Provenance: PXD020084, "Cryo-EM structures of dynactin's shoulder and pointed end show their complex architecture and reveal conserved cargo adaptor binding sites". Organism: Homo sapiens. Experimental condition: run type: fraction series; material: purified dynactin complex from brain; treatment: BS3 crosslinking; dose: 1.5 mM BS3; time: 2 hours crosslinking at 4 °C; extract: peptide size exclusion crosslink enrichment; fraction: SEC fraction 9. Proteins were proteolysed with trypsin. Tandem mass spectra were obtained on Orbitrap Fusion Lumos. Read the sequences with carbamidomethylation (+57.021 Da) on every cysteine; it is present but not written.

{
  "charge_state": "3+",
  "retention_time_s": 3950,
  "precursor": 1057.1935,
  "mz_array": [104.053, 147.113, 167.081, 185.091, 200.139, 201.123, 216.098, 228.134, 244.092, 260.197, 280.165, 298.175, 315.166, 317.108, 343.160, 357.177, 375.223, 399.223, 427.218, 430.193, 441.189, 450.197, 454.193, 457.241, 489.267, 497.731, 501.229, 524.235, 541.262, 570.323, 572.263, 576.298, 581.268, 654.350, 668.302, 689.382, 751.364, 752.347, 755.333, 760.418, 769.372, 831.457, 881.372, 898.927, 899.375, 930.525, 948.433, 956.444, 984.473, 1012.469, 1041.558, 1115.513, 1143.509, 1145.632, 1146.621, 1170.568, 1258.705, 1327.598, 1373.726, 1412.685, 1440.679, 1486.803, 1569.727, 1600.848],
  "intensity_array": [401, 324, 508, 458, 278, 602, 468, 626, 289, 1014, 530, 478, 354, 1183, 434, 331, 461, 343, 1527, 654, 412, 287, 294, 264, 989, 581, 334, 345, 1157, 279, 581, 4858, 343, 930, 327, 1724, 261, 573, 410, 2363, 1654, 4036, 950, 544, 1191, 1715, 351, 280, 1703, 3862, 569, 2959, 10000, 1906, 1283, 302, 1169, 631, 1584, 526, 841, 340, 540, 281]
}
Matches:
  RSYSSSSGSLMPSLENLDLSQVAAISNDLK [99%]
Modified residues: none; Formula: C133H221N37O50S; Mass error: -0.7 ppm; Matched intensity: 86%; Bonds covered: 21 of 29; Source protein: Neurofilament light polypeptide (NEFL, P07196); Organism: Homo sapiens
Fragment matches:
immonium M 104.053
y1 147.113
int(PS-H2O) 167.081
int(PS) 185.091
int(NL-CO) 200.139
int(SL) 201.123
int(SQ) 216.098
int(NL) 228.134
int(EN) 244.092
y2 260.197
int(PSL-H2O) 280.165
int(PSL) 298.175
int(SQV) 315.166
int(SND) 317.108
int(NLD) 343.160
int(LEN) 357.177
y3 375.223
int(PSLE) 427.218
int(ISND) 430.193
b9-H2O(2+) 441.189
b9(2+) 450.197
y4 489.267
b10-H2O(2+) 497.731
int(PSLEN) 541.262
b11(2+) 572.263
y5 576.298
b5 581.268
int(PSLENL) 654.350
b6 668.302
y6 689.382
b7 755.333
y7 760.418
y8 831.457
b9-H2O 881.372
b17(2+) 898.927
y9 930.525
b18(2+) 956.444
a10 984.473
b10 1012.469
y10-NH3 1041.558
a11 1115.513
b11 1143.509
y12 1258.705
b13 1327.598
y13 1373.726
a14 1412.685
b14 1440.679
y14 1486.803
b15 1569.727
y15 1600.848